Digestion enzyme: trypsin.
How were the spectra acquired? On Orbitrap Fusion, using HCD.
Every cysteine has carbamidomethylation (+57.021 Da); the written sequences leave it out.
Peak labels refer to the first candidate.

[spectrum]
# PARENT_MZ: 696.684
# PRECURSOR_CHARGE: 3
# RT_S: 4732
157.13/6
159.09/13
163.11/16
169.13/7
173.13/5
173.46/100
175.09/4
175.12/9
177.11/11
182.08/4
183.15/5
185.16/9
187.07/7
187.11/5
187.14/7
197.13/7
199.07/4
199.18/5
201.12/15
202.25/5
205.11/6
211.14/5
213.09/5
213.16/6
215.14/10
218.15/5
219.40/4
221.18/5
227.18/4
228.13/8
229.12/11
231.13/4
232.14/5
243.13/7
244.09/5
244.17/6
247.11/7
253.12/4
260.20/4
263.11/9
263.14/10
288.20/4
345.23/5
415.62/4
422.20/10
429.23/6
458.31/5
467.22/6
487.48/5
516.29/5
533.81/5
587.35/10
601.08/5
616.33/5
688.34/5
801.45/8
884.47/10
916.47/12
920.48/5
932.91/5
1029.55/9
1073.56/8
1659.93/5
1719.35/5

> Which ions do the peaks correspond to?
{"y1+ +R": 175.12, "y2+ +G": 232.14, "y3+ +I": 345.23, "y4+ +L": 458.31, "y5+ +E": 587.35, "y7+ +DV": 801.45, "y8+ +D": 916.47, "y9+ +I": 1029.55, "b2+ +LS": 201.12, "a2+": 173.13}

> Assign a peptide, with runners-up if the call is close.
{"LSDEGELSEVIDDVELIGR": "99%"}

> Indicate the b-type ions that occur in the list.
b2.